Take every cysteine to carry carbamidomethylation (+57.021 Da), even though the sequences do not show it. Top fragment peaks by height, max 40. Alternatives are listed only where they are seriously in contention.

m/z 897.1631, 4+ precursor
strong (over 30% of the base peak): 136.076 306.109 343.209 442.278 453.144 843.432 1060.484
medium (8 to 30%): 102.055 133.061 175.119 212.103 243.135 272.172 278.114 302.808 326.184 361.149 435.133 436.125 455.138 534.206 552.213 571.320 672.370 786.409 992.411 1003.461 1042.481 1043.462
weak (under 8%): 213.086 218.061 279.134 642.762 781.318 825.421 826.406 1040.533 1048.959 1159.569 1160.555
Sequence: (fo)-NYM(ox)VQTEDQYSFIHEALLEAVGCGNTEVPAR (confidence 0.40) or none of these (confidence 0.60)
Neutral mass: 3584.623 Da
Annotation:
  343.209 y3
  453.144 b3
  1060.484 y10
  306.109 b2
  136.076 Y immonium
  843.432 y8
  442.278 y4
  1003.461 y9
  175.119 y1
  435.133 b3-H2O
  571.320 y5
  552.213 b4
  672.370 y6
  278.114 a2
  786.409 y7
  1043.462 y10-NH3
  992.411 b16-NH3 2+
  326.184 y3-NH3
  243.135 LE internal
  534.206 b4-H2O
  1042.481 y10-H2O
  102.055 E immonium
  826.406 y8-NH3
  1048.959 b17-NH3 2+
  218.061 GC internal
  825.421 y8-H2O
  781.318 b6

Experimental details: Species in the dataset: Mus musculus and Rattus norvegicus. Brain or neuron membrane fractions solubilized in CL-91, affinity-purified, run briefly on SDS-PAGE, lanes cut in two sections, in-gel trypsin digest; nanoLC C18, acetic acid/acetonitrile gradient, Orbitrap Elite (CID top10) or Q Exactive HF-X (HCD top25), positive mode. Sample conditions: genotype: T178B knockdown (shRNA); treatment: affinity purification with anti-PTPRS; method: Q Exactive HF-X, HCD top25. The digesting enzyme was trypsin.